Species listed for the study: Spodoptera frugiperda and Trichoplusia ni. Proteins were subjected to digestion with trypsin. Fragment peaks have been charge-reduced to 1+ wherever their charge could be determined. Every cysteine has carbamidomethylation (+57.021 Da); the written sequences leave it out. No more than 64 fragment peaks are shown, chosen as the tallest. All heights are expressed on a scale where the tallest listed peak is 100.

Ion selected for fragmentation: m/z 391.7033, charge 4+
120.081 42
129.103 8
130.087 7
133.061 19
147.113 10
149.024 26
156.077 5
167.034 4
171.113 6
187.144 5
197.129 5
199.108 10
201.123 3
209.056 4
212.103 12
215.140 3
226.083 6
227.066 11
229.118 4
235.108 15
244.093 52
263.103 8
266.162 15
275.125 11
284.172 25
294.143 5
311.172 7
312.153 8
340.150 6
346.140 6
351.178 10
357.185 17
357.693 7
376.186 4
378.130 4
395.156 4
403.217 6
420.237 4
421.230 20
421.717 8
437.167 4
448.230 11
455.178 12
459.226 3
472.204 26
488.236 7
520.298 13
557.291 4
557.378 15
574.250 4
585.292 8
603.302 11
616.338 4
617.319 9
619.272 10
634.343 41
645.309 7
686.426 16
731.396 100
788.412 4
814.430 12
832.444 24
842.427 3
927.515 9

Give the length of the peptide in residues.
Residue count: 13.

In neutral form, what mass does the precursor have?
Using (m/z − 1.00728) × 4, the mass is 1562.784 Da.

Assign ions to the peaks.
147.113 y1 +K
284.172 y2 +H
421.230 y3 +H
520.298 y4 +V
634.343 y5 +N
731.396 y6 +P
832.444 y7 +T
403.217 y10+++ +DFL
244.093 b2 +DQ
472.204 b4 +LD
619.272 b5 +F
129.103 y1-H2O
130.087 y1-NH3
266.162 y2-H2O
617.319 y5-NH3
814.430 y7-H2O
927.515 y8-H2O
226.083 b2-H2O
227.066 b2-NH3
340.150 b3-NH3
455.178 b4-NH3
171.113 internal TP-CO
187.144 internal LT-CO
197.129 internal LT-H2O
199.108 internal TP
201.123 internal LD-CO
212.103 internal PN
215.140 internal LT
229.118 internal LD
235.108 internal DF-CO
263.103 internal DF
275.125 internal HH
311.172 internal PNV
351.178 internal NVH
376.186 internal LDF
448.230 internal PNVH
488.236 internal NVHH
585.292 internal PNVHH
120.081 Imm-F

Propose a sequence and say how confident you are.
DQLDFLTPNVHHK (prob. 99%)

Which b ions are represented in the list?
b2, b4 and b5.

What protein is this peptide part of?
Multifunctional protein ADE2 (LOC113494584, A0A7E5VKG6, Trichoplusia ni), residues 256 to 268.

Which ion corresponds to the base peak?
m/z 731.396 is due to y6, that is, the last 6 residues (PNVHHK), charge 1+.

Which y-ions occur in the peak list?
y1, y2, y3, y4, y5, y6, y7 and y10.